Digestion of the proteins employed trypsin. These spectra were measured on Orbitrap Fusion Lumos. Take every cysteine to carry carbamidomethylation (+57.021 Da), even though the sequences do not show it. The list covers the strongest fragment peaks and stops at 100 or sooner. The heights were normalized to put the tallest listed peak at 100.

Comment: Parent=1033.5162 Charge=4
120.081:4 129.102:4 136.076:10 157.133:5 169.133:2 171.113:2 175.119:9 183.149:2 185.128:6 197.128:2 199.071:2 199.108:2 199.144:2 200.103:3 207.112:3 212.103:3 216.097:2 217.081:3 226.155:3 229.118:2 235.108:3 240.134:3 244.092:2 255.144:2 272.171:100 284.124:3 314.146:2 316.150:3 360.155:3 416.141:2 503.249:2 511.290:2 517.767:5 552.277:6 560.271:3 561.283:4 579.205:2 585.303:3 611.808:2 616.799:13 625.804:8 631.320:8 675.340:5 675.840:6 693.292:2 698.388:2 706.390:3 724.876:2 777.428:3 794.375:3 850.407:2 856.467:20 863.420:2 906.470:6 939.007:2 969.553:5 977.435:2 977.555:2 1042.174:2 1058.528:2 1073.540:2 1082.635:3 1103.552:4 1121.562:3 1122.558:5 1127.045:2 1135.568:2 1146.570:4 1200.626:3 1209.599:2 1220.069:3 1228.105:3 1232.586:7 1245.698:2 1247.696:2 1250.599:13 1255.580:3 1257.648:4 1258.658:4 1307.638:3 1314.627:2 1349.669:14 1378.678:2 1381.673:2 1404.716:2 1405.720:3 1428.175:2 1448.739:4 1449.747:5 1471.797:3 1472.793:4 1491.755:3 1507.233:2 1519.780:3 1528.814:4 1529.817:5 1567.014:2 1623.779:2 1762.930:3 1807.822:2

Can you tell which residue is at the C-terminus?
Residue: arginine (R).

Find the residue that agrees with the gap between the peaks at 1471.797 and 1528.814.
Peak-to-peak difference 57.017; matches glycine (G), residue mass 57.021.

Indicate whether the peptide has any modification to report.
Modifications to report: none.

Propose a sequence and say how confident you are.
AIAELAHAEQSEVVASAYGDQDLSFGPEYIIPKPFDPR (99%)

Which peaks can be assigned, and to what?
175.119: y1 +R
272.171: y2 +P
631.320: y5 +PFD
856.467: y7 +PK
969.553: y8 +I
1082.635: y9 +I
1245.698: y10 +Y
1471.797: y12 +PE
1528.814: y13 +G
1762.930: y15 +SF
185.128: b2 +AI
706.390: b7
777.428: b8 +A
906.470: b9 +E
517.767: b10^2+ +Q
1121.562: b11 +S
561.283: b11^2+
1250.599: b12 +E
625.804: b12^2+
1349.669: b13 +V
675.340: b13^2+
1448.739: b14 +V
724.876: b14^2+
1519.780: b15 +A
255.144: y2-NH3
1103.552: b11-H2O
552.277: b11-H2O^2+
1232.586: b12-H2O
616.799: b12-H2O^2+
1220.069: b24-NH3^2+
157.133: a2
171.113: internal VA
199.071: internal SE-H2O
199.144: internal VV
207.112: internal AY-CO
216.097: internal QS
217.081: internal SE
226.155: internal PK
229.118: internal EV
235.108: internal AY
244.092: internal DQ
284.124: internal GPE
316.150: internal SEV
360.155: internal PFD
416.141: internal GDQD
503.249: internal PEYI
585.303: internal PKPFD
120.081: immonium F
136.076: immonium Y
675.840: b13^2+ 13C
1449.747: b14 13C
1472.793: y12 13C
1529.817: y13 13C

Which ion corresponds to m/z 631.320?
At m/z 631.320 the ion is y5, which denotes the last 5 residues (PFDPR), charge 1+.